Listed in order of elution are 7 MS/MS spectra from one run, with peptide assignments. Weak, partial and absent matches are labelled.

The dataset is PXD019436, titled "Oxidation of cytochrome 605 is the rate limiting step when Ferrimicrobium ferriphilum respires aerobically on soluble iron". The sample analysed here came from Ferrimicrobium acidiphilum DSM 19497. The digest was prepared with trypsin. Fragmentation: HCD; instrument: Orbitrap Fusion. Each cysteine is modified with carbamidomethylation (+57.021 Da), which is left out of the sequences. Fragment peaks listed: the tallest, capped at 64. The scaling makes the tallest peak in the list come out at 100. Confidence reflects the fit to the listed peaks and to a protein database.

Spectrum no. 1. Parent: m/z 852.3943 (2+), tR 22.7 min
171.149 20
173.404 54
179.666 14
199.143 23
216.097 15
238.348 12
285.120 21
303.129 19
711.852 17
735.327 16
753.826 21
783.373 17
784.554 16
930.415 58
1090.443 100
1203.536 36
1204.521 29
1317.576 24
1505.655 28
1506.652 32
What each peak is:
  171.149 a2
  199.143 b2
  285.120 internal STN-H2O
  303.129 internal STN
  930.415 y8
  1090.443 y9
  1203.536 y10
  1317.576 y11
  1505.655 y13
  1506.652 y13 13C
Proposed sequence: VVSTNICGSDQ(+0.98)HMVR (moderate)

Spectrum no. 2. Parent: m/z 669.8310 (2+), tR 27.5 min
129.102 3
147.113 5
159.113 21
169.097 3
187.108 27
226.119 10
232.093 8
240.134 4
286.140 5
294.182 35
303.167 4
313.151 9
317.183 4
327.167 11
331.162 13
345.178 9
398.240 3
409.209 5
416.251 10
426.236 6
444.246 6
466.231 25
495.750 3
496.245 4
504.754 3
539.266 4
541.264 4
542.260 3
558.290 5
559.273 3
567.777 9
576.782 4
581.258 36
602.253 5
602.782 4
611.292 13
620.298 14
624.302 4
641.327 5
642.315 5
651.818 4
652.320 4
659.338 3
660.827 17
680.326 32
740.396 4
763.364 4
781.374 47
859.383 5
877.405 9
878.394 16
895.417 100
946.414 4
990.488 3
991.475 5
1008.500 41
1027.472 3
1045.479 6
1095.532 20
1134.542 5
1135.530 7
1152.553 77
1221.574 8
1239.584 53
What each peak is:
  129.102 y1-H2O
  147.113 y1
  159.113 a2
  169.097 b2-H2O
  187.108 b2
  226.119 b3-H2O
  232.093 internal SGS
  294.182 y2
  303.167 a4
  313.151 b4-H2O
  331.162 b4
  345.178 internal SGSL
  409.209 y3
  416.251 a5
  426.236 b5-H2O
  444.246 b5
  466.231 y4
  495.750 y9-H2O++
  496.245 y9-NH3++
  504.754 y9++
  539.266 y10-H2O++
  541.264 b6-NH3
  558.290 b6
  567.777 y11-H2O++
  576.782 y11++
  581.258 y5
  611.292 y12-H2O++
  620.298 y12++
  641.327 b7-H2O
  642.315 b7-NH3
  659.338 b7
  660.827 p-H2O++
  680.326 y6
  740.396 b8-H2O
  763.364 y7-H2O
  781.374 y7
  877.405 y8-H2O
  878.394 y8-NH3
  895.417 y8
  990.488 y9-H2O
  991.475 y9-NH3
  1008.500 y9
  1027.472 b11-H2O
  1045.479 b11
  1095.532 y10
  1134.542 y11-H2O
  1135.530 y11-NH3
  1152.553 y11
  1221.574 y12-H2O
  1239.584 y12
Proposed sequence: VSGSLNTVDGN(+0.98)FK (very high)
Mods: deamidation on N11
Matched intensity: 92%
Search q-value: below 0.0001
Taxon: Ferrimicrobium acidiphilum
Residues whose order the peaks leave open: none

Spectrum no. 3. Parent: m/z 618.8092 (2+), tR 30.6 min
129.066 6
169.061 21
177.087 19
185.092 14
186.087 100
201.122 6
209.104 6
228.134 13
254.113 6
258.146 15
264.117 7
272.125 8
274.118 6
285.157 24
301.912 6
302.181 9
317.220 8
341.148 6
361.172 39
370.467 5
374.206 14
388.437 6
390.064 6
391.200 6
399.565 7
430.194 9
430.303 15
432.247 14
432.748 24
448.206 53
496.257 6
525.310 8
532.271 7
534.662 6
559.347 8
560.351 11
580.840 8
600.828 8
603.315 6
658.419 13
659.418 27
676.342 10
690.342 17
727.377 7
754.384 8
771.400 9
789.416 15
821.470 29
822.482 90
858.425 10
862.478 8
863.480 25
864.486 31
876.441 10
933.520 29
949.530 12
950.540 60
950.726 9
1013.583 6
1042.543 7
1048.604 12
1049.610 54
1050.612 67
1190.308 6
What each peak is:
  177.087 y2
  201.122 b2
  264.117 y3
  361.172 y4
  430.194 y5-H2O
  448.206 y5
  676.342 b6
  771.400 b7-H2O
  789.416 b7
  858.425 b8-H2O
  876.441 b8
Proposed sequence: LSTNPYLSPSSA (very high)
Mods: none
Matched intensity: 17%
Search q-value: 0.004
Taxon: Ferrimicrobium acidiphilum
Residues whose order the peaks leave open: L1-S2, T3-Y6, S11-A12

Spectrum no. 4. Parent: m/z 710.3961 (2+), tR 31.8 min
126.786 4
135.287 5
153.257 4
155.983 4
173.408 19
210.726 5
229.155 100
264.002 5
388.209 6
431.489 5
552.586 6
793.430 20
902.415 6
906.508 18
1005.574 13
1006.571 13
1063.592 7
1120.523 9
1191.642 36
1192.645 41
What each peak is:
  229.155 y2
  388.209 b8-H2O++
  793.430 b8
  906.508 b9
  1005.574 b10
  1006.571 b10 13C
  1191.642 b12
  1192.645 b12 13C
Proposed sequence: IHPGSTTVIVGEPL (high)
Mods: none
Matched intensity: 75%
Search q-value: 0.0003
Taxon: Ferrimicrobium acidiphilum
Residues whose order the peaks leave open: I1-V8, G11-E12, P13-L14

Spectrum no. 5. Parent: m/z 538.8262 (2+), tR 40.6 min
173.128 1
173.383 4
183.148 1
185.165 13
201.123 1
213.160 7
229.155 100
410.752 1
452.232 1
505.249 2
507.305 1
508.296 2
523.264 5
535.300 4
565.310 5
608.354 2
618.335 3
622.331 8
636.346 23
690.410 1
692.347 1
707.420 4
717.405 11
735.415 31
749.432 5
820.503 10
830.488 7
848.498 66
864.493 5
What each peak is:
  173.128 internal SL-CO
  185.165 a2
  201.123 internal SL
  213.160 b2
  229.155 y2
  507.305 a6
  535.300 b6
  622.331 b7
  707.420 a8
  717.405 b8-H2O
  735.415 b8
  820.503 a9
  830.488 b9-H2O
  848.498 b9
  864.493 y9
Proposed sequence: VLAGGHSLIPL (very high)
Mods: none
Matched intensity: 83%
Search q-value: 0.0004
Taxon: Ferrimicrobium acidiphilum
Residues whose order the peaks leave open: V1-L2, A3-H6, P10-L11

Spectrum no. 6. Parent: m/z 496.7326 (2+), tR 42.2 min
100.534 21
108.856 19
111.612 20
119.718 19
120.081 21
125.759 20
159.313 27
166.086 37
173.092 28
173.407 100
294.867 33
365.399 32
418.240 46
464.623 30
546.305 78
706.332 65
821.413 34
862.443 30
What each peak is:
  173.092 b2
  418.240 y4
  546.305 y6
  706.332 y7
Proposed sequence: ATNCGAGVSR (high)
Mods: only the fixed ones
Matched intensity: 33%
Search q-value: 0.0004
Taxon: Ferrimicrobium acidiphilum
Residues whose order the peaks leave open: A1-T2, G5-A6, G7-R10

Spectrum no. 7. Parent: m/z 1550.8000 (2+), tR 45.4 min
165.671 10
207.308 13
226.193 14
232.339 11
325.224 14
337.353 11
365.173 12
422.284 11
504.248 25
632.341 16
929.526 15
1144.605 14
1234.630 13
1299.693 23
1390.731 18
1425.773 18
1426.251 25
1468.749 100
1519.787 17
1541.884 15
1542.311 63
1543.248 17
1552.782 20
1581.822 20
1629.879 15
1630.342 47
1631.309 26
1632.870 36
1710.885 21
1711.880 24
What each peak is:
  325.224 internal PVK
  504.248 b5
  632.341 b6
  929.526 b9
  1144.605 b11
  1390.731 b13
  1425.773 y26++
  1468.749 y13
  1519.787 b14
  1542.311 p-NH3++
  1581.822 y14
  1632.870 b15
  1710.885 y15
  1711.880 b16-H2O
Proposed sequence: YSGPVKPSLSQFVELPFTSTSAEFNVLR (high)
Mods: none
Matched intensity: 59%
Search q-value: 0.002
Taxon: Ferrimicrobium acidiphilum
Residues whose order the peaks leave open: Y1-S2, G3-V5, P7-L9, S10-Q11, F12-V13, P16-R28